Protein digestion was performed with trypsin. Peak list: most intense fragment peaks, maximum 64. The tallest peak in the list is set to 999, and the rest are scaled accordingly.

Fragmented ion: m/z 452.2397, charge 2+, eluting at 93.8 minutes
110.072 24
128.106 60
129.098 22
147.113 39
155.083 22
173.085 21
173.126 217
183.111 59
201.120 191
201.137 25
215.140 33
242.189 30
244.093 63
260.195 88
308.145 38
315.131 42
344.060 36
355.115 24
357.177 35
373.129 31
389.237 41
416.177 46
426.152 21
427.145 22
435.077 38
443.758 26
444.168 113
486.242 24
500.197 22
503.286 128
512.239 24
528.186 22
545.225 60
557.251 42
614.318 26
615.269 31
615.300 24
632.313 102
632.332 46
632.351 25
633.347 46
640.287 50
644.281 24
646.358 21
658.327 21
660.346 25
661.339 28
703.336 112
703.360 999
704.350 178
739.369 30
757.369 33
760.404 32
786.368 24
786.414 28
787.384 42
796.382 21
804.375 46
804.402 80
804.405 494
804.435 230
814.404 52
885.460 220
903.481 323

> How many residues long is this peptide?
Its length is 8 residues.

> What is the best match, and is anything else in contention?
VTAENEIK
Assignment confidence: 99%
Competing matches: -

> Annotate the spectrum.
y(1)	147.113
y(2)	260.195
y(3)	389.237
y(4)	503.286
y(5)	632.332
y(6)	703.360
y(7)	804.405
b(2)	201.120
b(6)	644.281
b(7)	757.369
y(5)-H2O	614.318
y(5)-NH3	615.300
y(7)-H2O	786.414
y(7)-NH3	787.384
b(2)-H2O	183.111
b(7)-H2O	739.369
a(2)	173.126
int. EN	244.093
int. AEN	315.131
int. NEI	357.177
int. TAEN	416.177
int. AENE	444.168

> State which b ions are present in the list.
b2, b6 and b7.